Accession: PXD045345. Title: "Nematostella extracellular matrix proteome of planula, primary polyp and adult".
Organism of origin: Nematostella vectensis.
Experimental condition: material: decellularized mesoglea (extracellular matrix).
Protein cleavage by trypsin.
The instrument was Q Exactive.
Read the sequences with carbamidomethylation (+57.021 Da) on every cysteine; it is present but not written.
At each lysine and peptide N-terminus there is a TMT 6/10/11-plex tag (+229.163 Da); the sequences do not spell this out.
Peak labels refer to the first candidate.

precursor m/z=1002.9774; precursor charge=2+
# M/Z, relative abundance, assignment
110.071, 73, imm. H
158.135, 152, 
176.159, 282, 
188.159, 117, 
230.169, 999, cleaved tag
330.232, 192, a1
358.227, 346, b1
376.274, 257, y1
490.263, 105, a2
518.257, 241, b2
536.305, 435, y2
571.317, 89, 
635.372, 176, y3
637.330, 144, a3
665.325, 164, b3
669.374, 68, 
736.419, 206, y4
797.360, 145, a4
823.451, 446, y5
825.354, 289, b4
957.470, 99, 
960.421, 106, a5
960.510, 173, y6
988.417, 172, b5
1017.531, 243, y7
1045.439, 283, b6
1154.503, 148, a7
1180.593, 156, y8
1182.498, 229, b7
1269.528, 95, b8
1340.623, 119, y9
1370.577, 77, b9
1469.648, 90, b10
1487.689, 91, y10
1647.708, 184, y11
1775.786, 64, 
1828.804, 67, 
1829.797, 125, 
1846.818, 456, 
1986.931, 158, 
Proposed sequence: QCFCYGHSTVCK
Conf.: near certain, 99%
Runners-up: nothing close
Modified residues: only the fixed ones
Precursor error: -1.0 ppm
Backbone bonds with an ion: 11 of 11
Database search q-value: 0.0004
Protein match: Laminin subunit gamma-1 (NEMVEDRAFT_v1g119462, A7SIF3)
Measured neutral mass: 2003.940 Da